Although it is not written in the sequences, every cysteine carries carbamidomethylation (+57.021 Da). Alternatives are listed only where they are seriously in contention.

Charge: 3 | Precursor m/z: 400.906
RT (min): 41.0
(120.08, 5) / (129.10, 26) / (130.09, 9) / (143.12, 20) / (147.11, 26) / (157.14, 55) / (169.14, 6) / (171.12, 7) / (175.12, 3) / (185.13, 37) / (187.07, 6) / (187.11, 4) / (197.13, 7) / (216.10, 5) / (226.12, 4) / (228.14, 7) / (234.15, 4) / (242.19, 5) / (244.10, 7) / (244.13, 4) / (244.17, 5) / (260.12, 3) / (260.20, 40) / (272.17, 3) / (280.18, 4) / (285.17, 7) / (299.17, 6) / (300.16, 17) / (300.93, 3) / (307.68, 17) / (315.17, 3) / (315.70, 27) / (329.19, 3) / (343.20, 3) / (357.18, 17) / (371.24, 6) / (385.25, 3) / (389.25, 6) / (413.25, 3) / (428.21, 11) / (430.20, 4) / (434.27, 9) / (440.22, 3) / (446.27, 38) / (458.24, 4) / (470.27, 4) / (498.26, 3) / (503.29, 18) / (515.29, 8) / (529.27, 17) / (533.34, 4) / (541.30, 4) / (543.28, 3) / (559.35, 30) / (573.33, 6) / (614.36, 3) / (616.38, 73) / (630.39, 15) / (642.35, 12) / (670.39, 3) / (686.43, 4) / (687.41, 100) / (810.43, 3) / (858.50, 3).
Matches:
- VDKDAIIGEIK, probability 0.99
Mods: none; Calculated monoisotopic mass: 1199.6762 Da; Explained intensity: 33%; Backbone bonds with an ion: 7 of 10
Annotation:
* 147.11 = y1
* 260.20 = y2
* 389.25 = y3
* 446.27 = y4
* 559.35 = y5
* 280.18 = y5^2+
* 858.50 = y8
* 343.20 = b3
* 529.27 = b5
* 642.35 = b6
* 129.10 = y1-18
* 130.09 = y1-17
* 242.19 = y2-18
* 371.24 = y3-18
* 440.22 = b4-18
* 187.11 = a2
* 614.36 = a6
* 300.16 = internal DAI
* 315.17 = internal KDA
* 413.25 = internal DAII
* 430.20 = internal DKDA

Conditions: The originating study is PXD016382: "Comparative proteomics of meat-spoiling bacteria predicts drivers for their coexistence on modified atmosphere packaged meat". The sample: material: bacterial cells; medium: meat simulation medium; time: exponential growth phase. Peptides were produced with trypsin as the protease. For these measurements the instrument was Q Exactive HF-X and fragmentation was done by HCD.